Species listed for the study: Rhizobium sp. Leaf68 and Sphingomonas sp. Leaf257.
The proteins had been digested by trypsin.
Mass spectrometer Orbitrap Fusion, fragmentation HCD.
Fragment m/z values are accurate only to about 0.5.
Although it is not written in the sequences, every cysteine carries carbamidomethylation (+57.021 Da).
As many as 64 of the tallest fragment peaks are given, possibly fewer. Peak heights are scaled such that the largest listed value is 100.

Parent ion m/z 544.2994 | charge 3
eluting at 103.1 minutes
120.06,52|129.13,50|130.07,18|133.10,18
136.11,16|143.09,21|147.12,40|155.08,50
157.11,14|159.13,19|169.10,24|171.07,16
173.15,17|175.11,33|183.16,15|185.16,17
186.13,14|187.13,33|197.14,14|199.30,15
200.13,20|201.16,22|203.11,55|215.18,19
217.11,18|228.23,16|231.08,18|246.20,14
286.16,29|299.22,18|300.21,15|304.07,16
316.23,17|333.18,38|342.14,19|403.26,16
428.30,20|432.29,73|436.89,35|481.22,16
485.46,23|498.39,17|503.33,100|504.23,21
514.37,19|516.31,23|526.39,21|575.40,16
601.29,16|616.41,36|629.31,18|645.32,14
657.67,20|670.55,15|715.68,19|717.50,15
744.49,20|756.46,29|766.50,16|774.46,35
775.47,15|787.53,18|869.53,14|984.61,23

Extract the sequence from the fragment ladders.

Precursor: m/z 544.2994; charge: 3+; neutral mass: 1629.876 Da.

In the y series, reading runs from the C-terminus and begins at water plus a proton (19.018):
y1 175.11: +156.09 = R
y2 246.20: +71.09 = A
y3 333.18: +86.98 = S
y4 432.29: +99.11 = V
y5 503.33: +71.04 = A
y6 616.41: +113.08 = L/I
y7 717.50: +101.09 = T
y8 774.46: +56.96 = G
Last y -> MH+ (whole peptide): 856.42 = residues left unassigned

In the b series, reading runs from the N-terminus and begins at a proton (1.007):
b2 231.08: +230.07 = maybe D + D, or E + T, or M + V; order not shown
b4 403.26: +172.18 = maybe A + T, or D + G; order not shown
b5 516.31: +113.05 = L/I
b6 629.31: +113.00 = L/I
b7 744.49: +115.18 = D

Given the precursor mass, the b ion at 744.49 and the y ion at 774.46 break bonds that are 112.94 apart: L/I

Reading, N- to C-terminus: <230.07><172.18>LLDLGTLAVSAR (unresolved stretches are given as masses). L = Leu or Ile.

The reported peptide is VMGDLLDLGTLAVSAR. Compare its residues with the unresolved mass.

The gap of 230.07 is VM, calculated 230.109.
The gap of 172.18 is GD, calculated 172.048.
Whole peptide: calculated 1629.876 Da, measured 1629.876.

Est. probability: 0.99
Explained peaks: 157.11 -> y(1)-H2O, 175.11 -> y(1), 203.11 -> a(2), 231.08 -> b(2), 246.20 -> y(2), 316.23 -> y(3)-NH3, 333.18 -> y(3), 403.26 -> b(4), 432.29 -> y(4), 503.33 -> y(5), 504.23 -> y(5)+i, 516.31 -> b(5), 616.41 -> y(6), 629.31 -> b(6), 717.50 -> y(7), 744.49 -> b(7), 766.50 -> y(15)^2, 774.46 -> y(8), 775.47 -> y(8)+i